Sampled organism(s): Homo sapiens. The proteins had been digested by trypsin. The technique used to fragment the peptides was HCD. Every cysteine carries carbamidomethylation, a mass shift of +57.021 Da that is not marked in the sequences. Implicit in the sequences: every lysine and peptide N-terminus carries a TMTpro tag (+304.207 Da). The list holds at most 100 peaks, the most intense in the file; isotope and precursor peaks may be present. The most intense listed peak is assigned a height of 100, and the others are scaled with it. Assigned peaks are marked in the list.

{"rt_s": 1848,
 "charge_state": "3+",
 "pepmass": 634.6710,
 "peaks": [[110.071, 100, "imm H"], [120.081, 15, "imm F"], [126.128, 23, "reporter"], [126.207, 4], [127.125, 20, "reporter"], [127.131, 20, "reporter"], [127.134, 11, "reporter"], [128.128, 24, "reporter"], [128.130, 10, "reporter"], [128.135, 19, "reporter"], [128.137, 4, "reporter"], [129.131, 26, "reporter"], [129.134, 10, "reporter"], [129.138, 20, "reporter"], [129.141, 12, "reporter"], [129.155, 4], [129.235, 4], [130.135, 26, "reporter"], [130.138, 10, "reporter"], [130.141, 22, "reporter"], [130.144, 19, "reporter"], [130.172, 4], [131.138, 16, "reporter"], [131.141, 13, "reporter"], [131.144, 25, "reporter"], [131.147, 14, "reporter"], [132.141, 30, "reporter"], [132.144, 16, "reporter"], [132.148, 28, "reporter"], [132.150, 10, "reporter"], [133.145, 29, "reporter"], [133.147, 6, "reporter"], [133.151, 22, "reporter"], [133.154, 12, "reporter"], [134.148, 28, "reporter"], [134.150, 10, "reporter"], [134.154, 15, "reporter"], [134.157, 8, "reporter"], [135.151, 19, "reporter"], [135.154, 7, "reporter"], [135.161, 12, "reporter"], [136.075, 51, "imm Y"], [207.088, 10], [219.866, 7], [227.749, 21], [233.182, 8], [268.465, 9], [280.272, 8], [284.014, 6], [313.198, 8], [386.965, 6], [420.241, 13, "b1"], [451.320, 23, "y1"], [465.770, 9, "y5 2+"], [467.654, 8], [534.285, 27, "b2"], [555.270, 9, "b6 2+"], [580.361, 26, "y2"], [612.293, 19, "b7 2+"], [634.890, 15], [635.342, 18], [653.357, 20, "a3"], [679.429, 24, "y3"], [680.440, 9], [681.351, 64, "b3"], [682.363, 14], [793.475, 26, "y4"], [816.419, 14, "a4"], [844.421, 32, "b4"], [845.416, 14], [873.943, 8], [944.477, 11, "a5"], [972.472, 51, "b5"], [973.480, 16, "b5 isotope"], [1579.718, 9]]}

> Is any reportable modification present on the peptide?
Nope.

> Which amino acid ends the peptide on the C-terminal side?
K (lysine).

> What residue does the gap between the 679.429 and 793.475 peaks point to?
The match is asparagine (N): gap 114.046, residue mass 114.043.

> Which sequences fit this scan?
DNFYQHNVEK
Estimated probability: 99%

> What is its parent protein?
Poly(ADP-ribose) glycohydrolase (PARG, Q86W56), residues 116 to 125.

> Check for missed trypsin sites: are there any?
Missed cleavages: none.

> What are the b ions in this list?
b1, b2, b3, b4, b5, b6 and b7.

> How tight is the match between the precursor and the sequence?
Theoretical m/z = 634.6716, thus error = -0.9 ppm.